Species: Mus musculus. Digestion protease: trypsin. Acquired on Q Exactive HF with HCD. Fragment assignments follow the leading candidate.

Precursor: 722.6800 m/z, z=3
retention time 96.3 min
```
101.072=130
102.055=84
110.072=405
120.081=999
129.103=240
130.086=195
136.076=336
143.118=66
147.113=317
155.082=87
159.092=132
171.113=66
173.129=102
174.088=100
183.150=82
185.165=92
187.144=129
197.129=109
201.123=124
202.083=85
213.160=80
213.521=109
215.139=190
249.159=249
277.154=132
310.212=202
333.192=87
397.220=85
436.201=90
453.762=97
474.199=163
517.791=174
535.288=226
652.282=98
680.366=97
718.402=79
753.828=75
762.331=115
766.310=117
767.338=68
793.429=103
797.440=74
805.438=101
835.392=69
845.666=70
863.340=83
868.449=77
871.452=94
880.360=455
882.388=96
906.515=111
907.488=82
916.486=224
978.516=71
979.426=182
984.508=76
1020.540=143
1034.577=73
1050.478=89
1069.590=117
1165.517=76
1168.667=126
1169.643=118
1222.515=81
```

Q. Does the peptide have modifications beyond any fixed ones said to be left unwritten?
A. No, there is none to report.

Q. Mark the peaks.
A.
- imm. E, 102.06
- imm. F, 120.08
- y1-H2O, 129.10
- y1-NH3, 130.09
- internal-AV-CO, 143.12
- y1, 147.11
- internal-PG, 155.08
- imm. W, 159.09
- internal-AV, 171.11
- internal-NS-CO, 174.09
- internal-IV-CO, 185.17
- a2, 187.14
- b2-H2O, 197.13
- internal-NS, 202.08
- internal-IV, 213.16
- b2, 215.14
- b3-H2O, 310.21
- y2, 333.19
- y3, 436.20
- internal-PGFGD, 474.20
- y5, 652.28
- y14-NH3^2, 753.83
- y14^2, 762.33
- y6, 766.31
- b8, 797.44
- y7-NH3, 863.34
- y7, 880.36
- y8, 979.43
- y9, 1050.48
- y11, 1222.52

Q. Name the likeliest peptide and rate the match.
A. LTIVDTPGFGDAVNNSECWK (prob. 0.99)